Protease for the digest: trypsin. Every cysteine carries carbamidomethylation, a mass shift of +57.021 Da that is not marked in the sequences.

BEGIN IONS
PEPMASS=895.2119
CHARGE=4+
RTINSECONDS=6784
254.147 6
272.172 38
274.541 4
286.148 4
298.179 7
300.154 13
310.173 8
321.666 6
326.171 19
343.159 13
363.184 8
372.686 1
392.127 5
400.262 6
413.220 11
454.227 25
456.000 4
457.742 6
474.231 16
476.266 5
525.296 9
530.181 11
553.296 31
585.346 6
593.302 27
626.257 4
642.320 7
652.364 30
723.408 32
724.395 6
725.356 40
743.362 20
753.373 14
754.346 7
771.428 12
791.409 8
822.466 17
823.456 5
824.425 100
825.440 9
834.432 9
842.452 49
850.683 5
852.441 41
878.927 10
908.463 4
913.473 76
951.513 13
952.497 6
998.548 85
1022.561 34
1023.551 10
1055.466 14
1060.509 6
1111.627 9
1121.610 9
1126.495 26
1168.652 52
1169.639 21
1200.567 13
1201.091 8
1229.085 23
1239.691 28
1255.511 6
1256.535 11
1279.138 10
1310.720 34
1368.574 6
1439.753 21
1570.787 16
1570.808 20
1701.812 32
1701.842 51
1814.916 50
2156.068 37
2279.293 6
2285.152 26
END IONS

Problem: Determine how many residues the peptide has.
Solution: 35 residues in total.

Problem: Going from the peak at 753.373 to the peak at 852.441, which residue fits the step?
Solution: Between the peaks lies a gap of 99.068, matching valine (V), for which the residue mass is 99.068.

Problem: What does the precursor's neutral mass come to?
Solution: Neutral mass = 4 × (m/z − 1.00728) = 3576.818 Da.

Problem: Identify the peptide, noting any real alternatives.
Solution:
  EGIPLDQVVAVGDGANDLLMMEAAGLGVAWNAKPR | 99%

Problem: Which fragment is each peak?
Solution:
272.17  y2 +PR
400.26  y3 +K
585.35  y5 +NA
771.43  y6 +W
842.45  y7 +A
998.55  y9 +GV
1111.63  y10 +L
1168.65  y11 +G
1239.69  y12 +A
1310.72  y13 +A
1439.75  y14 +E
1570.81  y15 +M
1701.84  y16 +M
1814.92  y17 +L
2285.15  y22
1200.57  y23++ +D
1229.09  y24++ +G
300.15  b3 +EGI
753.37  b7
852.44  b8 +V
951.51  b9 +V
1022.56  b10 +A
1121.61  b11 +V
825.44  y7-NH3
413.22  y7-NH3++
834.43  b8-H2O
326.17  internal PLD
343.16  internal DQV
392.13  internal MME
454.23  internal PLDQ
553.30  internal PLDQV
652.36  internal PLDQVV

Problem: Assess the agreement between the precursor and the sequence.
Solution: The m/z calculates to 895.2090, so the error is +3.2 ppm.

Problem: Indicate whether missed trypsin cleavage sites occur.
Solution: Count: 0.

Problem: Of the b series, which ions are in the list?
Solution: b3, b7, b8, b9, b10 and b11.